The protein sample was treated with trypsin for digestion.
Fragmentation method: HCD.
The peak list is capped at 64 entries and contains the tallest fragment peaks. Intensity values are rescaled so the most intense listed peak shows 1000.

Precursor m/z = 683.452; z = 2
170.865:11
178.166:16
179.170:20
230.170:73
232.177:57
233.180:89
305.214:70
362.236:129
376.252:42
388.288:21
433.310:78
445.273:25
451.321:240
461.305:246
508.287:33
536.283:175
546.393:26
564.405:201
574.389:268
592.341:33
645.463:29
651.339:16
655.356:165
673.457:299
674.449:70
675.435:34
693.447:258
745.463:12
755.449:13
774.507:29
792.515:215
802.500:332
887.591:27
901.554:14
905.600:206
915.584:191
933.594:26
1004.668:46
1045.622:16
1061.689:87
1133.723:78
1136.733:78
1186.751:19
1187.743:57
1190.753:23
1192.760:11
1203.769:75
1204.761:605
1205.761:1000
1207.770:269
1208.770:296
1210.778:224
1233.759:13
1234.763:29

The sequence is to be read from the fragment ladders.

The 2+ precursor at m/z 683.452 corresponds to a neutral mass of 1364.889 Da.

y series read C-terminus first; origin at water plus a proton (19.018):
y1 451.321: +432.303 = K(+304.21)
y2 564.405: +113.084 = L/I
y3 693.447: +129.042 = E
y4 792.515: +99.068 = V
y5 905.600: +113.085 = L/I
y6 1004.668: +99.068 = V
Gap between the last y ion and the whole peptide (MH+): 361.23 = G with the terminal +304.21

b-ion ladder, read starting at the N-terminus, from a single proton (1.007):
b1 362.236: +361.229 = G with the terminal +304.21
b2 461.305: +99.069 = V
b3 574.389: +113.084 = L/I
b4 673.457: +99.068 = V
b5 802.500: +129.043 = E
b6 915.584: +113.084 = L/I
From the last b ion up to MH+ less water: 432.30 = K(+304.21)

The peptide that matches is [+304.2071]-GVLVELK[+304.2071], with a calculated mass of 1364.889 Da. These steps cannot tell L from I.

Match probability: 99%
What each peak is: {"whole tag": 305.214, "b1": 362.236, "a2": 433.310, "y1": 451.321, "b2": 461.305, "a3": 546.393, "y2": 564.405, "b3": 574.389, "a4": 645.463, "b4": 673.457, "precursor-H2O(2+)": 674.449, "y3-H2O": 675.435, "y3": 693.447, "y4-H2O": 774.507, "y4": 792.515, "b5": 802.500, "y5-H2O": 887.591, "y5": 905.600, "b6": 915.584, "y6": 1004.668}